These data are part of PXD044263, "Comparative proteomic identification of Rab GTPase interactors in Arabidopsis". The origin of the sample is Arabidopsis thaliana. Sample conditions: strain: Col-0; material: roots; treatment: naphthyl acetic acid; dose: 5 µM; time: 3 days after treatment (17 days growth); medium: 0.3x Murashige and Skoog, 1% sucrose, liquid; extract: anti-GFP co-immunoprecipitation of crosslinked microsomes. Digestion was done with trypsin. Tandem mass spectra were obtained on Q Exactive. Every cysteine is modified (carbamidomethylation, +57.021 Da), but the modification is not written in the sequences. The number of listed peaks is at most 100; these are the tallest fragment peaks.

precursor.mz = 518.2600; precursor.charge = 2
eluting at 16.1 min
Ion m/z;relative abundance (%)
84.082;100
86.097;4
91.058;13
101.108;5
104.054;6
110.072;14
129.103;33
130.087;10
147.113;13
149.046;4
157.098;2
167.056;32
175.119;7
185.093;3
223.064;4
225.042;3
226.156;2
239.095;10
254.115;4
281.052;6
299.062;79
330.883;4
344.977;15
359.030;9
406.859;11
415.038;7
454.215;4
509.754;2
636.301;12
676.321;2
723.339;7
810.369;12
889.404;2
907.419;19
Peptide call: KPSSPSSSMK (secure)
Error: -1.2 ppm
Backbone bonds with an ion: 5 of 9
Protein: Reticulon-like protein B1 (RTNLB1, Q9SUR3)
Organism: Arabidopsis thaliana
Neutral mass: 1034.505 Da
What each peak is: 147.113 y1 | 636.301 y6 | 723.339 y7 | 810.369 y8 | 907.419 y9 | 454.215 y9^2+ | 226.156 b2 | 889.404 b9 | 129.103 y1-H2O | 130.087 y1-NH3 | 101.108 a1 | 509.754 precursor-NH3^2+ | 84.082 imm(K-NH3) | 104.054 imm(M)